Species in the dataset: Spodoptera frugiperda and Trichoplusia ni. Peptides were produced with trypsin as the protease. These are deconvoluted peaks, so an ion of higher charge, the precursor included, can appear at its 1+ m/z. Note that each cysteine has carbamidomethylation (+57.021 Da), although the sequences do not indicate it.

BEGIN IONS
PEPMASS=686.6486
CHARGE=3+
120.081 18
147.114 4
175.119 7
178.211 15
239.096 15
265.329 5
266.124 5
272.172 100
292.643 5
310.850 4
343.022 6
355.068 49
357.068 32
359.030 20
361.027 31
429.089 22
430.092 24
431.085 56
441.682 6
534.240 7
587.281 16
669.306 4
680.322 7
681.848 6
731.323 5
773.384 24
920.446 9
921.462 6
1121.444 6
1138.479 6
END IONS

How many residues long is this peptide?
Length: 18 residues.

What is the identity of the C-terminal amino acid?
Arginine, i.e. R.

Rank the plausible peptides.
{"QHVWESDANAFSVAEDPR": "near certain"}

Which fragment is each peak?
y1 175.12
y2 272.17
y5 587.28
y7 773.38
y8 920.45
b2 266.12
b5 680.32
b7^2 441.68
b9^2 534.24
b10 1138.48
b10-NH3 1121.44
immonium F 120.08